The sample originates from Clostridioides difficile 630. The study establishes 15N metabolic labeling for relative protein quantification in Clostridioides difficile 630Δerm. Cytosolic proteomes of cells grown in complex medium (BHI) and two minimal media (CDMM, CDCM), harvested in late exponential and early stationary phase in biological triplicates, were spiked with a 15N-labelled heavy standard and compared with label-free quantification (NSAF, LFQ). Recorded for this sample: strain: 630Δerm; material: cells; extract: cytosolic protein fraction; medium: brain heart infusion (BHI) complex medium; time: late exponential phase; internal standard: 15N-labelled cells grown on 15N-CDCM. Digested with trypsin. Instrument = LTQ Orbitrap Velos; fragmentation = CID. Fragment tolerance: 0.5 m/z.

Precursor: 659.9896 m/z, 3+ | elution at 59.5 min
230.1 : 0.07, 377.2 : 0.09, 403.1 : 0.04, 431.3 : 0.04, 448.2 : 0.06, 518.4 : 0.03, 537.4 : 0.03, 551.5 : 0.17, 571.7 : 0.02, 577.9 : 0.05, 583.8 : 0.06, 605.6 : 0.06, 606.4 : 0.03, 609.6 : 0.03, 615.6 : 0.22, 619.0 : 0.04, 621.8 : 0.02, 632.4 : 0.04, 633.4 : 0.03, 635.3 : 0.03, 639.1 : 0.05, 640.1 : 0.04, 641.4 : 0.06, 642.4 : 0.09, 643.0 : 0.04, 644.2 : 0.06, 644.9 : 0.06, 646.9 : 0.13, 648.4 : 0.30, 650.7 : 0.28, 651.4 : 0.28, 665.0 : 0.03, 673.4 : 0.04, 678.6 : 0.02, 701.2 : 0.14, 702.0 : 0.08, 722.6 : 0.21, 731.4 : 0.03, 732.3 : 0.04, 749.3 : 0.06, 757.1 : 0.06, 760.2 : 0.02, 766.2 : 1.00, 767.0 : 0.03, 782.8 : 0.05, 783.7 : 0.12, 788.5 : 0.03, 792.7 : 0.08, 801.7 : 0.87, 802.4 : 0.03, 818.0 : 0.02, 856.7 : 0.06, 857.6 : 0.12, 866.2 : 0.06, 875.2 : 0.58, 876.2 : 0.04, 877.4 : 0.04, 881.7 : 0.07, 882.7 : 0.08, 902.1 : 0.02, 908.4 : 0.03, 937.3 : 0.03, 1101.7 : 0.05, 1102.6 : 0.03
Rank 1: DNFASDVKPESN(deam)GAWLVK, 95%
Molecular formula: C88H132N22O30; Calculated mass: 1976.9480 Da; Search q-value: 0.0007; Source protein: Cell surface protein cwp84 (cwp84, Q183M1); Protein's organism: Clostridioides difficile
What each peak is: {"y6": 673.4, "y7": 788.5, "y10": 1101.7, "y10++": 551.5, "y11++": 615.6, "y12++": 665.0, "y13++": 722.6, "y14++": 766.2, "y15++": 801.7, "y16++": 875.2, "b2": 230.1, "b3": 377.2, "b4": 448.2, "b7": 749.3, "b8": 877.4, "y15-H2O++ or y15-NH3++": 792.7, "y10 13C": 1102.6}